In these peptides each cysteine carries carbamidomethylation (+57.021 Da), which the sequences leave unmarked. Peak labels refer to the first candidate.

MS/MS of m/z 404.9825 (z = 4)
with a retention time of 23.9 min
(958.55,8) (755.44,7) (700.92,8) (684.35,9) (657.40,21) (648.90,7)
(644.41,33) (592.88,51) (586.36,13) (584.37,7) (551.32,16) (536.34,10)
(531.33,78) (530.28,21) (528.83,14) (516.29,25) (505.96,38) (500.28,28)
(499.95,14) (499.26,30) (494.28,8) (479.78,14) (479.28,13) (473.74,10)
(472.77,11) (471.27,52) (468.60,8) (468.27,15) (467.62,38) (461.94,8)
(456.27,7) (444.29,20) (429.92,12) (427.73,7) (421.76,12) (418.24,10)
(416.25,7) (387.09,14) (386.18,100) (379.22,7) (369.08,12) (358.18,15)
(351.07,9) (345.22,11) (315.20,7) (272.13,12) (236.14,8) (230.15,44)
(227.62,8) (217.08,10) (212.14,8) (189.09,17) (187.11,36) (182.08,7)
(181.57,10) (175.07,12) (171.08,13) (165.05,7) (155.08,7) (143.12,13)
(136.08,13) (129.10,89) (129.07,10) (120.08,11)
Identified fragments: 345.22 = y3 | 444.29 = y4 | 531.33 = y5 | 644.41 = y6 | 528.83 = y9++ | 592.88 = y10++ | 657.40 = y11++ | 700.92 = y12++ | 467.62 = y12+++ | 505.96 = y13+++ | 217.08 = b2 | 755.44 = y7-NH3 | 584.37 = y10-NH3++ | 648.90 = y11-NH3++ | 189.09 = a2
Candidate: TDSEKRKQISVRGL (confident)
PTMs: none
Molecular formula: C67H121N23O23
Precursor mass error: +0.2 ppm
Matched intensity: 30%
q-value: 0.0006
Source protein: Glycogen phosphorylase, brain form (PYGB, P11216)
Protein positions: 6-19
Precursor neutral mass: 1615.901 Da
Order taken from the database: R6-Q8, R12-L14

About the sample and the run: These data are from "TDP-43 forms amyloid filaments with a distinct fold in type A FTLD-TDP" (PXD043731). Source species: Homo sapiens. Enzymatic digestion was performed using chymotrypsin. Mass spectrometer Orbitrap Eclipse, fragmentation HCD.